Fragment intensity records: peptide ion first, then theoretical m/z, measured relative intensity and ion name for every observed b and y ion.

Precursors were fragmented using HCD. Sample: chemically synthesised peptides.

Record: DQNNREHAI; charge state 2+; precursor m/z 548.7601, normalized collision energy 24
132.102, 0.09 (y(1)); 203.139, 0.14 (y(2)); 244.093, 0.08 (b(2));
447.694, 0.97 (b(7) 2+); 483.213, 1.00 (b(8) 2+); 491.247, 0.49 (y(8) 2+);
757.322, 0.14 (b(6)); 853.427, 0.11 (y(7)); 894.381, 0.16 (b(7))

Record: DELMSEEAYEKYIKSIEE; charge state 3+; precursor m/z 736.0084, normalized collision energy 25
148.060, 0.08 (y(1)); 245.077, 0.97 (b(2)); 277.103, 0.03 (y(2));
358.161, 0.54 (b(3)); 390.187, 0.01 (y(3)); 477.219, 0.02 (y(4));
489.201, 0.06 (b(4)); 505.282, 0.01 (y(8) 2+); 569.803, 0.01 (y(9) 2+);
576.233, 0.01 (b(5)); 605.314, 0.06 (y(5)); 651.335, 0.03 (y(10) 2+);
686.853, 0.04 (y(11) 2+); 718.398, 0.03 (y(6)); 751.375, 0.08 (y(12) 2+);
801.356, 0.01 (b(13) 2+); 815.896, 0.13 (y(13) 2+); 859.412, 1.00 (y(14) 2+);
881.461, 0.03 (y(7)); 924.932, 0.96 (y(15) 2+); 965.461, 0.01 (b(16) 2+);
981.474, 0.61 (y(16) 2+); 1009.556, 0.01 (y(8)); 1029.982, 0.02 (b(17) 2+);
1138.599, 0.01 (y(9)); 1301.662, 0.01 (y(10)); 1372.699, 0.01 (y(11))

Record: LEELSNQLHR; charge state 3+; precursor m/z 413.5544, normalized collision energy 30
156.593, 0.01 (y(2) 2+); 175.119, 0.57 (y(1)); 213.135, 0.01 (y(3) 2+);
243.134, 0.46 (b(2)); 312.178, 0.57 (y(2)); 334.185, 0.11 (y(5) 2+);
372.177, 0.10 (b(3)); 377.701, 0.34 (y(6) 2+); 425.262, 0.44 (y(3));
434.243, 0.26 (y(7) 2+); 485.261, 0.01 (b(4)); 498.765, 0.14 (y(8) 2+);
553.320, 0.25 (y(4)); 563.286, 0.10 (y(9) 2+); 667.363, 0.34 (y(5));
754.395, 1.00 (y(6)); 867.480, 0.23 (y(7)); 996.522, 0.01 (y(8))

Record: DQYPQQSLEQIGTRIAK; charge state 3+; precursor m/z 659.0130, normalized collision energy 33
147.113, 0.08 (y(1)); 218.150, 0.02 (y(2)); 244.093, 0.85 (b(2));
407.156, 0.06 (b(3)); 608.356, 0.02 (y(11) 2+); 645.404, 0.28 (y(6));
672.386, 0.08 (y(12) 2+); 736.415, 0.09 (y(13) 2+); 758.488, 0.12 (y(7));
784.941, 1.00 (y(14) 2+); 866.473, 0.38 (y(15) 2+); 886.547, 0.13 (y(8));
1015.589, 0.14 (y(9)); 1128.674, 0.06 (y(10)); 1215.706, 0.13 (y(11));
1343.764, 0.11 (y(12))

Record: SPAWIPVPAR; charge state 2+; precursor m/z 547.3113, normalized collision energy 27
175.119, 0.04 (y(1)); 185.092, 0.10 (b(2)); 256.129, 0.14 (b(3));
343.209, 0.04 (y(3)); 442.208, 0.30 (b(4)); 503.795, 0.03 (y(9) 2+);
539.330, 1.00 (y(5)); 555.293, 0.26 (b(5)); 652.414, 0.32 (y(6));
838.493, 0.17 (y(7)); 909.531, 0.10 (y(8))

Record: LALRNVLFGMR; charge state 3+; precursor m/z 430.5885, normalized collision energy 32
175.119, 0.21 (y(1)); 185.128, 0.10 (b(2)); 255.628, 0.02 (y(4) 2+);
284.682, 0.01 (b(5) 2+); 298.213, 0.01 (b(3)); 306.159, 0.04 (y(2));
334.216, 0.02 (b(6) 2+); 363.181, 0.35 (y(3)); 454.314, 0.05 (b(4));
496.777, 0.05 (y(8) 2+); 510.249, 1.00 (y(4)); 553.319, 0.52 (y(9) 2+);
568.357, 0.30 (b(5)); 588.837, 0.75 (y(10) 2+); 623.333, 0.20 (y(5));
667.425, 0.44 (b(6)); 722.402, 0.02 (y(6)); 780.509, 0.08 (b(7));
836.445, 0.06 (y(7))

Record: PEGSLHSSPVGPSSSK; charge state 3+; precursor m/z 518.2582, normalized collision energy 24
147.113, 0.18 (y(1)); 227.103, 0.17 (b(2)); 253.134, 0.05 (y(5) 2+);
284.124, 0.06 (b(3)); 311.153, 0.23 (b(6) 2+); 354.669, 0.23 (b(7) 2+);
379.706, 0.23 (y(8) 2+); 398.185, 0.26 (b(8) 2+); 446.712, 0.06 (b(9) 2+);
496.246, 0.14 (b(10) 2+); 505.262, 0.08 (y(5)); 524.757, 0.05 (b(11) 2+);
535.267, 0.09 (y(11) 2+); 562.283, 0.17 (y(6)); 621.299, 0.10 (b(6));
661.352, 0.11 (y(7)); 663.836, 1.00 (y(14) 2+); 728.357, 0.33 (y(15) 2+);
758.404, 0.41 (y(8)); 795.363, 0.10 (b(8)); 845.436, 0.10 (y(9));
932.468, 0.09 (y(10))

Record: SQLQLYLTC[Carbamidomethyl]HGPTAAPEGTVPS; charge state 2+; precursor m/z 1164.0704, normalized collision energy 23
203.103, 0.60 (y(2)); 216.098, 0.07 (b(2)); 302.171, 0.10 (y(3));
329.182, 0.04 (b(3)); 457.241, 0.06 (b(4)); 460.240, 0.02 (y(5));
570.325, 0.10 (b(5)); 686.336, 0.70 (y(7)); 733.388, 0.09 (b(6));
757.373, 0.26 (y(8)); 785.888, 0.02 (b(14) 2+); 821.406, 0.09 (b(15) 2+);
846.472, 0.08 (b(7)); 869.933, 0.03 (b(16) 2+); 934.454, 0.07 (b(17) 2+);
947.520, 0.05 (b(8)); 962.965, 0.08 (b(18) 2+); 999.983, 0.02 (y(19) 2+);
1013.489, 0.37 (b(19) 2+); 1063.023, 1.00 (b(20) 2+); 1083.532, 0.02 (y(12));
1111.549, 0.03 (b(21) 2+); 1244.609, 0.05 (b(10)); 1301.631, 0.03 (b(11));
1380.621, 0.04 (y(14)); 1481.669, 0.11 (y(15)); 1499.731, 0.08 (b(13));
1570.768, 0.41 (b(14)); 1594.753, 0.06 (y(16)); 1641.805, 0.99 (b(15));
1757.816, 0.04 (y(17)); 1867.901, 0.05 (b(17))

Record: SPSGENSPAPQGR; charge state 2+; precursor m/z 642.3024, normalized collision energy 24
175.119, 0.05 (y(1)); 185.092, 0.21 (b(2)); 232.140, 0.16 (y(2));
272.124, 0.11 (b(3)); 329.146, 0.08 (b(4)); 457.252, 0.71 (y(4));
458.188, 0.28 (b(5)); 528.289, 0.07 (y(5)); 550.260, 0.19 (y(11) 2+);
572.231, 0.22 (b(6)); 598.786, 0.39 (y(12) 2+); 625.342, 1.00 (y(6));
659.263, 0.34 (b(7)); 712.374, 0.38 (y(7)); 826.417, 0.45 (y(8));
827.353, 0.34 (b(9)); 955.459, 0.08 (y(9)); 1012.481, 0.27 (y(10));
1099.513, 0.29 (y(11)); 1109.486, 0.05 (b(12))

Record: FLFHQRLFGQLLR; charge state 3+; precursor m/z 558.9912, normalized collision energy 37
175.119, 0.48 (y(1)); 261.160, 0.16 (b(2)); 565.843, 0.49 (y(9) 2+);
586.367, 0.09 (y(5)); 634.373, 0.67 (y(10) 2+); 707.907, 1.00 (y(11) 2+);
733.436, 0.10 (y(6)); 764.449, 0.29 (y(12) 2+); 846.520, 0.11 (y(7))

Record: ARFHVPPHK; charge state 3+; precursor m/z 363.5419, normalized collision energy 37
147.113, 0.34 (y(1)); 228.146, 0.34 (b(2)); 284.172, 0.37 (y(2));
375.214, 0.13 (b(3)); 381.224, 0.31 (y(3)); 478.277, 0.20 (y(4));
512.273, 1.00 (b(4)); 611.341, 0.21 (b(5))